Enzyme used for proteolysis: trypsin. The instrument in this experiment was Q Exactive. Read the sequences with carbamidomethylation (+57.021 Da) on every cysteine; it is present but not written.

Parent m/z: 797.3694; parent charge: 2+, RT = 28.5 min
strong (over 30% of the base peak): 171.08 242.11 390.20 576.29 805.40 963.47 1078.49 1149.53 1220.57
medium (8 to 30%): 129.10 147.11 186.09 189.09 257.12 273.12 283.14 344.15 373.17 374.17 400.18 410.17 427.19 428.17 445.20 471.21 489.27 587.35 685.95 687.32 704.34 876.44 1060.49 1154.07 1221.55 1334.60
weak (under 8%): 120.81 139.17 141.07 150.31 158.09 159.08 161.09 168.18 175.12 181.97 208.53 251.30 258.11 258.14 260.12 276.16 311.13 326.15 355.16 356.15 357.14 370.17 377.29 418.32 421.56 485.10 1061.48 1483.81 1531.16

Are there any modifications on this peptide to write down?
No.

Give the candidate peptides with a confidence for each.
1) TSANAADSATQSVNEK, 0.99

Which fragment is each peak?
129.10 (y1-H2O); 141.07 (internal-SA-H2O); 147.11 (y1); 158.09 (internal-AN-CO); 159.08 (internal-SA); 161.09 (a2); 171.08 (b2-H2O); 186.09 (internal-AN); 189.09 (b2); 242.11 (b3-H2O); 257.12 (internal-ANA); 258.11 (internal-AAD); 258.14 (y2-H2O); 260.12 (b3); 273.12 (internal-SAN); 276.16 (y2); 344.15 (internal-SANA); 356.15 (b4-H2O); 357.14 (b4-NH3); 373.17 (y3-NH3); 374.17 (b4); 390.20 (y3); 427.19 (b5-H2O); 428.17 (b5-NH3); 445.20 (b5); 489.27 (y4); 576.29 (y5); 687.32 (y6-NH3); 805.40 (y7); 876.44 (y8); 963.47 (y9); 1060.49 (y10-H2O); 1061.48 (y10-NH3); 1078.49 (y10); 1149.53 (y11); 1220.57 (y12); 1334.60 (y13)